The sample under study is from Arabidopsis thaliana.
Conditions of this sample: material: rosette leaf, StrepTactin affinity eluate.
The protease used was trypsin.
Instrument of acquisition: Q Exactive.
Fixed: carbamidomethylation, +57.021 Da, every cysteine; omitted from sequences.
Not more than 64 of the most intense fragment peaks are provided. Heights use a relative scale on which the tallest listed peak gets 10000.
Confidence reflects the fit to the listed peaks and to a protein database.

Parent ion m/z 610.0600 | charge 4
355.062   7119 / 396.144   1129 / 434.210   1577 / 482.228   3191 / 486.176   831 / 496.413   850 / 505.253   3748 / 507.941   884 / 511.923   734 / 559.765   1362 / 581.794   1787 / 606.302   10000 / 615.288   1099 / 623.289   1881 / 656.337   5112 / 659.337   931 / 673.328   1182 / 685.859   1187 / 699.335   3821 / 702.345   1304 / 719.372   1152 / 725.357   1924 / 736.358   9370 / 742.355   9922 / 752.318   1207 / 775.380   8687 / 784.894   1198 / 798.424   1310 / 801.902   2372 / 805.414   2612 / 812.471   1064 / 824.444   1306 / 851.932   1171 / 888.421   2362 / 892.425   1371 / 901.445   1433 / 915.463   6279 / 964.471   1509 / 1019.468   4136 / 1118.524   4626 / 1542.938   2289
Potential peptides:
1. LVEEHGAVEKVQVMYDKYSGR [99%]
Chemical formula: C107H169N29O34S; Monoisotopic mass: 2436.2107 Da; Mass error: +0.1 ppm; Backbone bonds with an ion: 14 of 20; Measured neutral mass: 2436.211 Da; Order not fixed by the main ion series: G6-A7, V11-Q12, D16-K17, Y18-R21
Identified fragments: y4+ (482.228), y6+ +DK (725.357), y7+ +Y (888.421), y8+ +M (1019.468), y9+ +V (1118.524), y9++ (559.765), y11++ +VQ (673.328), y13++ +EK (801.902), y16++ +GAV (915.463), y17+++ +H (656.337), y18+++ +E (699.335), y19+++ +E (742.355), y20+++ +V (775.380), b7+ (736.358), b9+ +VE (964.471), y10-NH3++ (615.288)